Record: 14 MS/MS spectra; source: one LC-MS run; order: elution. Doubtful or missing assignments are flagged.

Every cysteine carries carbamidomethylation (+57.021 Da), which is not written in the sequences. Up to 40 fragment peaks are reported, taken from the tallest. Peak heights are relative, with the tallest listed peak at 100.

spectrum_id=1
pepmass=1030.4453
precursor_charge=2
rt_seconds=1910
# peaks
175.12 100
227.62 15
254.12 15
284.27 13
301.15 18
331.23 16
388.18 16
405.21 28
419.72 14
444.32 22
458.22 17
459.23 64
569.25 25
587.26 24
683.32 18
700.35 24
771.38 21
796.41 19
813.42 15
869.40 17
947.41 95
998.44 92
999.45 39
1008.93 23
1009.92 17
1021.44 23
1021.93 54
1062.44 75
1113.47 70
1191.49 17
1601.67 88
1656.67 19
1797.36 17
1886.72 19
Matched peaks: 175.12 y1+; 405.21 y3+; 869.40 y7+; 998.44 y8+; 1113.47 y9+; 1601.67 y13+; 459.23 b4+; 947.41 b8+; 1062.44 b9+; 1191.49 b10+; 388.18 y3-NH3+; 1021.44 precursor-H2O++; 1021.93 precursor-NH3++
Best hit: STNRPFEDDEYTAETER - 90%
Intensity explained: 64% | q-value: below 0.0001 | From protein: Protein HflC (hflC, Q1D7J8) | Observed mass: 2058.876 Da

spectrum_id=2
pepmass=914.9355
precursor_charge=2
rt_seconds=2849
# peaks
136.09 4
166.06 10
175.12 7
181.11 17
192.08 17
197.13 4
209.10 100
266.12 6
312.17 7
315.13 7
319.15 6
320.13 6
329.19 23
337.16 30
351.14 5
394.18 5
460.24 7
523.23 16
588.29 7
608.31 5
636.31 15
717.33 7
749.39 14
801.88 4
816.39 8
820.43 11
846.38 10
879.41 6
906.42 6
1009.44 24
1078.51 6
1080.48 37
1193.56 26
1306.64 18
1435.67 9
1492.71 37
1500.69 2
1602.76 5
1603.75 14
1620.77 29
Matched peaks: 175.12 y1+; 329.19 y3+; 460.24 y4+; 588.29 y5+; 717.33 y6+; 846.38 y7+; 1009.44 y8+; 1080.48 y9+; 1193.56 y10+; 1306.64 y11+; 1435.67 y12+; 1492.71 y13+; 1620.77 y14+; 879.41 y15++; 209.10 b2+; 337.16 b3+; 394.18 b4+; 523.23 b5+; 636.31 b6+; 749.39 b7+; 820.43 b8+; 1500.69 b13+; 312.17 y3-NH3+; 1602.76 y14-H2O+; 1603.75 y14-NH3+; 801.88 y14-H2O++; 319.15 b3-H2O+; 320.13 b3-NH3+; 181.11 a2+; 608.31 a6+; 906.42 precursor-NH3++; 266.12 internal HQ; 315.13 internal QGE
Best hit: AHQGELLAYEEQMPGR - 99%
Intensity explained: 91% | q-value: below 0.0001 | From protein: Beta-hydroxylase, aspartyl/asparaginyl family (MXAN_4419, Q1D433) | Observed mass: 1827.856 Da

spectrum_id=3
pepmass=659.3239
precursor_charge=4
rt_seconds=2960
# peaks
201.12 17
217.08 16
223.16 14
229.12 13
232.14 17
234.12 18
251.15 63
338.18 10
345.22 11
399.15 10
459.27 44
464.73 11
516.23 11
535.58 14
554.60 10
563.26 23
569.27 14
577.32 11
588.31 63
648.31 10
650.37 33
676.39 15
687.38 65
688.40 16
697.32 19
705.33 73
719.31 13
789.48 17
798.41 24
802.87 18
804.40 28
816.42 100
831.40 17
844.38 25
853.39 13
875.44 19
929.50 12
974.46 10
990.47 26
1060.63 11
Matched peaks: 232.14 y2+; 345.22 y3+; 459.27 y4+; 588.31 y5+; 687.38 y6+; 816.42 y7+; 929.50 y8+; 251.15 b2+; 338.18 b3+; 990.47 b9+; 697.32 b12++; 802.87 b14++; 535.58 b14+++; 853.39 b15++; 569.27 b15+++; 974.46 b17++; 798.41 y7-H2O+; 844.38 b15-H2O++; 223.16 a2+; 201.12 internal EV-CO; 229.12 internal EV
Best hit: LHSSYGTLMHHEPNTLEVENLGR - 99%
Intensity explained: 62% | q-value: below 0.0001 | From protein: Glycosyl transferase, group 2 family protein (MXAN_4619, Q1D3I6) | Observed mass: 2633.266 Da
Probable co-eluting peptide: TDLDAVGALCER (2+, m/z 660.32): 217.08 b2+; 516.23 b5+; 648.31 y5+; 705.33 y6+; 804.40 y7+; 875.44 y8+

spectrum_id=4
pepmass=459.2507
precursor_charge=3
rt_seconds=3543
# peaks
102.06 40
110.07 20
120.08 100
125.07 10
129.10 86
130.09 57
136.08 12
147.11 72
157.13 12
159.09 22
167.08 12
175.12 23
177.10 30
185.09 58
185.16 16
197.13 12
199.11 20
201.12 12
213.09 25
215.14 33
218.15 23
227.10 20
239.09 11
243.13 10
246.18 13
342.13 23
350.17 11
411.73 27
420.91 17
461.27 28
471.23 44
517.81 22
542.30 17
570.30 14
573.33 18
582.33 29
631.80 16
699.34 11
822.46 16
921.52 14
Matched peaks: 147.11 y1+; 218.15 y2+; 822.46 y7+; 411.73 y7++; 921.52 y8+; 461.27 y8++; 517.81 y9++; 582.33 y10++; 420.91 y11+++; 213.09 b2+; 342.13 b3+; 129.10 y1-H2O+; 130.09 y1-NH3+; 201.12 y2-NH3+; 573.33 y10-H2O++; 185.09 a2+; 199.11 internal PE-CO; 215.14 internal EL-CO; 227.10 internal PE; 243.13 internal EL; 102.06 immonium E; 120.08 immonium F
Best hit: DPELVGRPFFAK - 99%
Intensity explained: 71% | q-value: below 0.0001 | From protein: Radical SAM core domain-containing protein (MXAN_6263, Q1CYY1) | Observed mass: 1374.730 Da

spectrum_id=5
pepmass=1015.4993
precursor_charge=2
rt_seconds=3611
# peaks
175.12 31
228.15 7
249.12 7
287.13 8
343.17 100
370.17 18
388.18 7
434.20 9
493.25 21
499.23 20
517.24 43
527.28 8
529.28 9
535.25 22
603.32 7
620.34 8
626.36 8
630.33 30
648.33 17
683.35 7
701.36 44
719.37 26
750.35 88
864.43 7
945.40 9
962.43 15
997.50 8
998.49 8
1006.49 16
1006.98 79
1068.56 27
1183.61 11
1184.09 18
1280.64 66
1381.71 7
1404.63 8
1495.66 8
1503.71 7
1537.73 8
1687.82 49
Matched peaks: 175.12 y1+; 493.25 y4+; 750.35 y6+; 962.43 y8+; 517.24 y9++; 1404.63 y12+; 1503.71 y13+; 1687.82 y15+; 228.15 b2+; 343.17 b3+; 527.28 b5+; 626.36 b6+; 1068.56 b10+; 1280.64 b12+; 1537.73 b14+; 945.40 y8-NH3+; 1006.49 precursor-H2O++; 1006.98 precursor-NH3++
Best hit: RADALVNAWAPDQENFGR - 99%
Intensity explained: 66% | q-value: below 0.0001 | From protein: Imelysin-like domain-containing protein (MXAN_5025, Q1D2E3) | Observed mass: 2028.984 Da

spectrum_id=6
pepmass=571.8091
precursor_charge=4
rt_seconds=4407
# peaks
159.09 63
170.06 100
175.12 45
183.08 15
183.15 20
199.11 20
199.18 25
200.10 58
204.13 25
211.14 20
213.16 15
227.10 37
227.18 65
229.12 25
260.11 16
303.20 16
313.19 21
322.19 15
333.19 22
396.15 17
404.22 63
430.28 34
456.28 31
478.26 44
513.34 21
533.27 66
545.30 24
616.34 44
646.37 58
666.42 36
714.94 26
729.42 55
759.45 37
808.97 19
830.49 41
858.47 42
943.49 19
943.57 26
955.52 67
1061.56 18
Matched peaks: 175.12 y1+; 333.19 y3+; 404.22 y4+; 533.27 y5+; 456.28 b4+; 666.42 b6+; 211.14 b2-NH3+
Best hit: KVEVPLLGFDKDPEALEAASR - 90%
Intensity explained: 20% | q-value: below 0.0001 | From protein: THUMP domain/methyltransferase domain protein (MXAN_1458, Q1DCA8) | Observed mass: 2283.207 Da
Probable co-eluting peptide: WPELADALAR (2+, m/z 571.30): 430.28 y4+; 545.30 y5+; 616.34 y6+; 729.42 y7+; 858.47 y8+; 955.52 y9+

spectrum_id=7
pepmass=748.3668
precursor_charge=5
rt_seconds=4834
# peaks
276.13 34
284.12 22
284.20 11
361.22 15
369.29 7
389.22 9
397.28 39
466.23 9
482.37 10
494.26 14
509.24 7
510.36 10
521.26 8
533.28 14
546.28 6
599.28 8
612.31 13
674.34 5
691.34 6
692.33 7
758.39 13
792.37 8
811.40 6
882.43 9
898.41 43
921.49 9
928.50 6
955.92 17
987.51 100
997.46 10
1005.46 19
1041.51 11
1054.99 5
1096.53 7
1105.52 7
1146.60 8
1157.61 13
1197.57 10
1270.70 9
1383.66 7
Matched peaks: 546.28 y4+; 674.34 y5+; 811.40 y6+; 882.43 y7+; 997.46 y8+; 1096.53 y9+; 1197.57 y10+; 1383.66 y11+; 692.33 y11++; 792.37 y13++; 898.41 y15++; 599.28 y15+++; 955.92 y16++; 1005.46 y17++; 1054.99 y18++; 1105.52 y19++; 276.13 b3+; 389.22 b4+; 921.49 b10+; 1146.60 b13+; 361.22 a4+; 284.12 internal PAD; 509.24 internal PGAPAD; 533.28 internal PGGHLA
Best hit: AFGLPGGHLAPGAPADVTVVDPDAEWTVDAHQFHSR - 99%
Intensity explained: 51% | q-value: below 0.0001 | From protein: Dihydroorotase (pyrC, Q1D6L8) | Observed mass: 3736.798 Da
Probable co-eluting peptide: IIIGIPSGITEVER (2+, m/z 748.94): 397.28 b4+; 510.36 b5+; 987.51 y9+; 1157.61 y11+; 1270.70 y12+

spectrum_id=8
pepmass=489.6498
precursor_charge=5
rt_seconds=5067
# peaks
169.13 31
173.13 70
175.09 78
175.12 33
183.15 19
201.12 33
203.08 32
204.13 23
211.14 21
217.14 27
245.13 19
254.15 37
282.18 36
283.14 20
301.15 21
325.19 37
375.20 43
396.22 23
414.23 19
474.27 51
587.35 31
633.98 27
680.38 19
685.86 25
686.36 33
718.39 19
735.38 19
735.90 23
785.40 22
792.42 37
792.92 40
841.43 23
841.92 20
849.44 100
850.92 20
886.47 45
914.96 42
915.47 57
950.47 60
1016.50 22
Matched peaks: 204.13 y2+; 685.86 y10++; 792.42 y12++; 849.44 y13++; 914.96 y14++; 950.47 y15++; 633.98 y15+++; 301.15 b4+; 414.23 b5+; 283.14 b4-H2O+; 396.22 b5-H2O+; 686.36 y10++ isotope; 792.92 y12++ isotope; 915.47 y14++ isotope
Best hit: AAASLMAMNNVYYRFRHMIGK - 90%
Intensity explained: 39% | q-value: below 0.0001 | From protein: Alkyl hydroperoxide reductase AhpD (ahpD, Q1DC08) | Observed mass: 2443.213 Da

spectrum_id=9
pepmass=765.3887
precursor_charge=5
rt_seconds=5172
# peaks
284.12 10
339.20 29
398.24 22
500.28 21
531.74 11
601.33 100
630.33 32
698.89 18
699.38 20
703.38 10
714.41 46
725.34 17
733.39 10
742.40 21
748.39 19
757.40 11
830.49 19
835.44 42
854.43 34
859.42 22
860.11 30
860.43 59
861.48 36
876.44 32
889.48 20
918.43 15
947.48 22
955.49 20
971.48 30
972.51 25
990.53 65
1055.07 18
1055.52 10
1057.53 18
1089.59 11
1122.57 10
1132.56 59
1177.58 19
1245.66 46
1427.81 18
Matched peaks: 500.28 y4+; 601.33 y5+; 714.41 y6+; 861.48 y7+; 990.53 y8+; 1089.59 y9+; 1427.81 y12+; 972.51 y16++; 860.11 y22+++; 748.39 b6+; 876.44 b8+; 947.48 b9+; 1132.56 b11+; 1245.66 b12+; 835.44 y14-NH3++; 859.42 b8-NH3+; 284.12 internal PEG; 339.20 internal QLP
Best hit: IKEVYDGAAGQLPEGSTYEQMKPQIVEFLTQQPK - 90%
Intensity explained: 59% | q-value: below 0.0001 | From protein: Lipoprotein (MXAN_4966, Q1D2K1) | Observed mass: 3821.907 Da

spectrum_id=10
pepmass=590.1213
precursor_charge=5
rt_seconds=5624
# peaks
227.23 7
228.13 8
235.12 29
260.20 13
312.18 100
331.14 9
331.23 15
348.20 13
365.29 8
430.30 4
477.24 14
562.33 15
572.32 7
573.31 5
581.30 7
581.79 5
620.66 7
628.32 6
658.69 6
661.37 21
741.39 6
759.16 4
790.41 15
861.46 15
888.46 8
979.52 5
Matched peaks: 260.20 y2+; 331.23 y3+; 430.30 y4+; 661.37 y6+; 790.41 y7+; 861.46 y8+; 620.66 b17+++; 573.31 y5-NH3+; 888.46 y17-NH3++; 331.14 internal ACV
Best hit: KYDEVLGVHLIGPHATELLAEACVALK - 90%
Intensity explained: 32% | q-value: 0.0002 | From protein: Dihydrolipoyl dehydrogenase (lpdA, Q1D4M9) | Observed mass: 2945.570 Da

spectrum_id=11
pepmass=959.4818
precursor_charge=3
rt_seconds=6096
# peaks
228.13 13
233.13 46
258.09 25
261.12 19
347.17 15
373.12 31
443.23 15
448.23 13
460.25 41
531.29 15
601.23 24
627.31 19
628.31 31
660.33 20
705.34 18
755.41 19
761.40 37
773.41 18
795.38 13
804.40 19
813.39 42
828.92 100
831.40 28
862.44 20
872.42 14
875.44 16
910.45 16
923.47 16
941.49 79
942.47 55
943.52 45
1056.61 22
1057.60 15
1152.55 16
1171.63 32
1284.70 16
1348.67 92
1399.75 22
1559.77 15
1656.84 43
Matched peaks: 448.23 y4+; 705.34 y7+; 804.40 y8+; 875.44 y9+; 1152.55 y11+; 1348.67 y13+; 942.47 b8+
Best hit: SLQQQEDLM(ox)VNLLPVNYAVAADMAAR - 90%
Intensity explained: 20% | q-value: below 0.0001 | From protein: Type IV pilus secretin PilQ (pilQ, Q1D0B4) | Observed mass: 2875.424 Da

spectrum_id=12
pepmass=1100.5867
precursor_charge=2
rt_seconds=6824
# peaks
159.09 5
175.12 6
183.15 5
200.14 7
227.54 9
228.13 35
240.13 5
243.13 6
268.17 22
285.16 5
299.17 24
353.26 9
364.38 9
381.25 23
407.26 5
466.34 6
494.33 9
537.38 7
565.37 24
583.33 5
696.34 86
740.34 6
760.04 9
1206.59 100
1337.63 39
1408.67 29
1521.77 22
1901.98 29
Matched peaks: 175.12 y1+; 696.34 y5+; 1206.59 y10+; 1337.63 y11+; 1408.67 y12+; 1521.77 y13+; 1901.98 y17+; 228.13 b2+; 299.17 b3+; 200.14 a2+; 268.17 internal PGL; 381.25 internal PGLL; 494.33 internal PGLLL; 565.37 internal PGLLLA
Best hit: NLAPGLLLAMPQLGDPNFYR - 90%
Intensity explained: 84% | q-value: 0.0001 | From protein: UPF0301 protein MXAN_2022 (MXAN_2022, Q1DAS2) | Observed mass: 2199.159 Da

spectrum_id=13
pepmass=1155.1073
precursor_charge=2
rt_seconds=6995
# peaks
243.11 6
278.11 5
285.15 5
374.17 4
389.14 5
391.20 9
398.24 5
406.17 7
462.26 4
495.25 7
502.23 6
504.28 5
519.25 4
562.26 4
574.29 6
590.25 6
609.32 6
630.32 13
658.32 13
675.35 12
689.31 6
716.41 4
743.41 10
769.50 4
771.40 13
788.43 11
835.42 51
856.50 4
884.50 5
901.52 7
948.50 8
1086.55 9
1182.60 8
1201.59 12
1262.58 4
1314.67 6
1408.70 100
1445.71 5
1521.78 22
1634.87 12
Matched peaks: 609.32 y5+; 835.42 y7+; 948.50 y8+; 1182.60 y10+; 1408.70 y12+; 1521.78 y13+; 1634.87 y14+; 398.24 b4+; 675.35 b6+; 788.43 b7+; 901.52 b8+; 495.25 b5-NH3+; 658.32 b6-NH3+; 771.40 b7-NH3+; 884.50 b8-NH3+; 243.11 internal QN; 278.11 internal NY; 285.15 internal GVQ; 374.17 internal PEF; 391.20 internal NYL; 406.17 internal QNY; 504.28 internal NYLL; 574.29 internal PESFL; 590.25 internal PEFSE
Best hit: LGVQNYLLPESFLPEFSEVK - 90%
Intensity explained: 76% | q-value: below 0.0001 | From protein: Uncharacterized protein (MXAN_1148, Q1DD65) | Observed mass: 2308.200 Da

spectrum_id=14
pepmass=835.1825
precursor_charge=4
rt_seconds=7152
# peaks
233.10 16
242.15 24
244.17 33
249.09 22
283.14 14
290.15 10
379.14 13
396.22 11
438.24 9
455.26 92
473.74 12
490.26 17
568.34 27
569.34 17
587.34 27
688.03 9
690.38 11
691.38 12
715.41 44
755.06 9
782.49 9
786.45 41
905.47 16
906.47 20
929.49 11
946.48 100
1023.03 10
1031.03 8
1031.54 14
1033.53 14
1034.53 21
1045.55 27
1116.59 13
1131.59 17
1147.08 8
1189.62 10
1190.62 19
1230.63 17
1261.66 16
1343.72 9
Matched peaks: 244.17 y2+; 455.26 y4+; 568.34 y5+; 715.41 y6+; 786.45 y7+; 946.48 y8+; 473.74 y8++; 1045.55 y9+; 1116.59 y10+; 1230.63 y11+; 1343.72 y12+; 233.10 b2+; 1147.08 b21++; 438.24 y4-NH3+; 242.15 internal QL; 379.14 internal CAF
Best hit: MTPVM(ox)CGSAYKNKGVQLLLNAVCAFLPNPK - 45%; else M(ox)TPVMCGSAYKNKGVQLLLNAVCAFLPNPK - 45%
The fragments leave the site open.
From protein: Elongation factor G 1 (fusA1, Q1D9P5) | Observed mass: 3336.701 Da

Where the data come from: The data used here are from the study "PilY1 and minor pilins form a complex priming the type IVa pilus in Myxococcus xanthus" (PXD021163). The material is from Myxococcus xanthus DK 1622. Sample details: strain: DK1622 derivative. The sample was digested using trypsin. Measurements were performed with Q Exactive as the instrument.